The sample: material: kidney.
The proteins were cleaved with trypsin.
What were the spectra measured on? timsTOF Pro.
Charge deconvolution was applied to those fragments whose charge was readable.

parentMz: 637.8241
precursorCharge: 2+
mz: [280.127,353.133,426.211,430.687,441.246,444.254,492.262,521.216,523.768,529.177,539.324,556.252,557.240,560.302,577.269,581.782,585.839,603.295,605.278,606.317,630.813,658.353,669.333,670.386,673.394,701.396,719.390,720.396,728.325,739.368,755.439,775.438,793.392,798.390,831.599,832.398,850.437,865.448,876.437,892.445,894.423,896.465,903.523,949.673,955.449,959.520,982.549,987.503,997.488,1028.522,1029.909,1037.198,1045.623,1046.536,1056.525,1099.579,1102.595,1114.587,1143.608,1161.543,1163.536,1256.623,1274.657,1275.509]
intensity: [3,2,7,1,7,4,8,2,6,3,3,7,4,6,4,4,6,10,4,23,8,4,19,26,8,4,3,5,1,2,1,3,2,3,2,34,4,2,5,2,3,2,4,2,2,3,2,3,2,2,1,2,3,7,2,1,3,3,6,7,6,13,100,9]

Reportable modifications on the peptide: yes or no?
Yes. Mods: hydroxyisobutyrylation on K3 and oxidation on M8.

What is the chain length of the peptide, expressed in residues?
A total of 9 residues.

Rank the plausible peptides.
{"IDK[+86.0368]YLYAM[+15.9949]R": "90%"}

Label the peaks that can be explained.
y4 at 556.252, y5 at 669.333, y6 at 832.398, y7 at 1046.536, y7(2+) at 523.768, y8 at 1161.543, b4 at 606.317, b5 at 719.390, b5-18 at 701.396, b6-17 at 865.448

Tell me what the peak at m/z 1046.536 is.
The signal at m/z 1046.536 is annotated y7: the last 7 residues (KYLYAMR), charge 1+.

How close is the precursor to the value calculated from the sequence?
The calculated value is m/z 637.8261, and the resulting error is -3.1 ppm.

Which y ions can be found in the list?
y4, y5, y6, y7 and y8.